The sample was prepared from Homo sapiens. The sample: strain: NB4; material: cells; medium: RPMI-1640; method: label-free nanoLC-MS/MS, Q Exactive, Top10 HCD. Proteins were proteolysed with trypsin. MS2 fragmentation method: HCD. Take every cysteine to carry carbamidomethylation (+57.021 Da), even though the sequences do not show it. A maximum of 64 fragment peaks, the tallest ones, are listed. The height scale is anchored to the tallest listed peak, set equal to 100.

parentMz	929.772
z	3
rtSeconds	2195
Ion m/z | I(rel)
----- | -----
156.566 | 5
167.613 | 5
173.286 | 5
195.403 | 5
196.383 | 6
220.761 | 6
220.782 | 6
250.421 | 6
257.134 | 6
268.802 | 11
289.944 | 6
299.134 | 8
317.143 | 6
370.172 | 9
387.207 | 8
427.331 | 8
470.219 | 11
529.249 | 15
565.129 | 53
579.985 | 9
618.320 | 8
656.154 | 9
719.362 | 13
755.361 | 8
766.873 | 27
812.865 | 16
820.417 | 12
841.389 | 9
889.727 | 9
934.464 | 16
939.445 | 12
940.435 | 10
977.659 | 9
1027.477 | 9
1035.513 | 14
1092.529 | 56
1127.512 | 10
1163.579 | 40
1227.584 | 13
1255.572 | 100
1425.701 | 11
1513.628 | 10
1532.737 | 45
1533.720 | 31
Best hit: [+43.0058]-SQNRPQGQSTQPSNAAGTNTTSASTPR
Assignment confidence: 90%
Modifications: carbamylation on the N-terminus | Formula: C108H179N41O46 | Intensity explained: 61% | Cleavages seen: 11 of 26 | Taxon: Homo sapiens | Observed mass: 2786.294 Da | Stretches of unproven order: S1-R4, P5-Q8, S9-T10, P12-A15, S22-R27
Interpreted peaks: 299.13 is internal-PSN | 370.17 is internal-PSNA | 470.22 is b8^2+ | 529.25 is b4 | 618.32 is y6 | 719.36 is y7 | 766.87 is y16^2+ | 812.87 is b15^2+ | 820.42 is y8 | 934.46 is y9 | 939.45 is b8 | 1035.51 is y10 | 1092.53 is y11 | 1127.51 is b10 | 1163.58 is y12 | 1227.58 is a11 | 1255.57 is b11 | 1532.74 is y16